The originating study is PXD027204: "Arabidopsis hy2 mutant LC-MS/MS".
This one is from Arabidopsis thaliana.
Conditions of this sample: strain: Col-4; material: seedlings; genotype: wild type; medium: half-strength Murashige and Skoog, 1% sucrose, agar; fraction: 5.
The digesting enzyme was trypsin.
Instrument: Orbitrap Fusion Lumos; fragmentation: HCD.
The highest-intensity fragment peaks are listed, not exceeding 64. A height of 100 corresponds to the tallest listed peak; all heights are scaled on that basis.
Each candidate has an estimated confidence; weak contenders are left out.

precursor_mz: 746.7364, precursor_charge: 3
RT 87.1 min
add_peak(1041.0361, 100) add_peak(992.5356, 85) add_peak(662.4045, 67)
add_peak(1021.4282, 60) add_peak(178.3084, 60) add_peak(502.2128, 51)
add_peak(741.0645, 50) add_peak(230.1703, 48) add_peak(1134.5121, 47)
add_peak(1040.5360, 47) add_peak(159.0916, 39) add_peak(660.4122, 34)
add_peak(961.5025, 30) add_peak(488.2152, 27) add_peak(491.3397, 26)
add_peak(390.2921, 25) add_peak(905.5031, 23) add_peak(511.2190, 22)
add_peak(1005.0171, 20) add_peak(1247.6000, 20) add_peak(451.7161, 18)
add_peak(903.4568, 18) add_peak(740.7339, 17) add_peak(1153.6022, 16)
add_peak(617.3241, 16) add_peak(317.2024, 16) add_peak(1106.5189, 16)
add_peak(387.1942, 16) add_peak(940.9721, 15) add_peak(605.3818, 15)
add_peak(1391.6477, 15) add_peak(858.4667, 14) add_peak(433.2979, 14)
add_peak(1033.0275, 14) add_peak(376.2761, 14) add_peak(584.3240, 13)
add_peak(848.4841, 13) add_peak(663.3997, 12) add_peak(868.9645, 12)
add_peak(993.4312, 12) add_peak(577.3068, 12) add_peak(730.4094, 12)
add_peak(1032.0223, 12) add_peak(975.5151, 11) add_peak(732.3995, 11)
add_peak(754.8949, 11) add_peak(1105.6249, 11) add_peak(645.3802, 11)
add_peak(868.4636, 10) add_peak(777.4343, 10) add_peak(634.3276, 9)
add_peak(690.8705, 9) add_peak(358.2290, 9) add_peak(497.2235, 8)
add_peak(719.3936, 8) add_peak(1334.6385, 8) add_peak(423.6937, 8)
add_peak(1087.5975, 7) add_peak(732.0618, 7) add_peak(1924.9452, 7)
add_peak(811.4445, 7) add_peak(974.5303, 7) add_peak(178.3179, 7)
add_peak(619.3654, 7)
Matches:
1) (tmt)-SWNIQINPSGLGTGEGK(tmt) with a sodium ion in place of a proton (+21.982 Da); the site is not settled (fairly high)
Protein match: MATH domain-containing protein (At3g20370, A0A384KW99)
Organism: Arabidopsis thaliana
Identified fragments: 159.09 [imm W], 230.17 [whole tag], 317.20 [b1], 376.28 [y1], 433.30 [y2], 577.31 [y10 2+], 584.32 [y3], 617.32 [b3], 634.33 [y11 2+], 690.87 [y12 2+], 730.41 [b4], 740.73 [p-H2O 3+], 741.06 [p-NH3 3+], 754.89 [y13 2+], 811.44 [y14 2+], 858.47 [b5], 868.46 [y15 2+], 868.96 [y15 2+ M+1], 961.50 [y16 2+], 1153.60 [y10]